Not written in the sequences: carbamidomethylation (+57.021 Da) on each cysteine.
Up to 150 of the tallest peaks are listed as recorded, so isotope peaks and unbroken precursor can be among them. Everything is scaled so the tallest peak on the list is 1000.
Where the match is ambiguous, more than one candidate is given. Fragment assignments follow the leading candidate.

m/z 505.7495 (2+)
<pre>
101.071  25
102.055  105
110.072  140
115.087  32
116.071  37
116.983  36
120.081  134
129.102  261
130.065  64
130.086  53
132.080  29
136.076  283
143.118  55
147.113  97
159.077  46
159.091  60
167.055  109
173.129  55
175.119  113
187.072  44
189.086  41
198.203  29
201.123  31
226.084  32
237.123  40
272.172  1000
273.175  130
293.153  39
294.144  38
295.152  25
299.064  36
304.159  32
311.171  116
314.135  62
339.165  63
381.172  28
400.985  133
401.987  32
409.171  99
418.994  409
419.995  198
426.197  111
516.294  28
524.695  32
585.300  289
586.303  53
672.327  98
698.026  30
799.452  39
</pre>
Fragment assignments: 175.119 is y_1 +R; 272.172 is y_2 +P; 585.300 is y_5 +PTD; 293.153 is y_5++; 672.327 is y_6 +S; 226.084 is b_2 +[-17.0265]-QN; 339.165 is b_3 +L; 426.197 is b_4 +S; 409.171 is b_4-NH3; 311.171 is a_3; 173.129 is int LS-CO; 201.123 is int LS; 314.135 is int PTD; 101.071 is Imm-Q; 273.175 is y_2 isotope; 586.303 is y_5 isotope
Likeliest peptide: [-17.0265]-QNLSPTDPR 95%
Chemical formula: C42H67N13O16 | Monoisotopic mass: 1009.4829 Da | Mass error: +1.6 ppm | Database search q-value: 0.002 | From protein: Cystatin E/M (Cst6, Q9D1B1) | Protein positions: 39-47 | Order not shown by the fragments: Q1-N2, P5-D7

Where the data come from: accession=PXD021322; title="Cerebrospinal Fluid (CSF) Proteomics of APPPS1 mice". Organism(s): Mus musculus. enzyme=trypsin. Note that the data were acquired on Q Exactive with HCD fragmentation.